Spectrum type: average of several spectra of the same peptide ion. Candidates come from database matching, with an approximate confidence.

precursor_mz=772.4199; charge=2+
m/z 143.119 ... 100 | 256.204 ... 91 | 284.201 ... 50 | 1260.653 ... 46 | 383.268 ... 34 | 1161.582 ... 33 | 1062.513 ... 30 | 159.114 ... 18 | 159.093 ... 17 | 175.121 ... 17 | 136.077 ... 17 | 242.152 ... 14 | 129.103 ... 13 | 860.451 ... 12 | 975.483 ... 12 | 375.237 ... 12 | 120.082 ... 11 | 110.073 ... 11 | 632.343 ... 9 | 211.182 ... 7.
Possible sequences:
1. [+57.0215]-IIVVSDEVAADTVR, probability 0.99
Mods: carbamidomethylation on the N-terminus
Chemical formula: C66H114N18O24
Calculated monoisotopic mass: 1542.8253 Da
Matched intensity: 83%
Bonds covered: 8 of 13
Protein's organism: Escherichia coli
Ions assigned: 143.119 a1, 175.121 y1, 242.152 VAA internal, 256.204 a2, 284.201 b2, 375.237 y3, 383.268 b3, 632.343 y6, 860.451 y8, 975.483 y9, 1062.513 y10, 1161.582 y11, 1260.653 y12

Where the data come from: The origin of the sample is Escherichia coli. MS2 fragmentation method: HCD.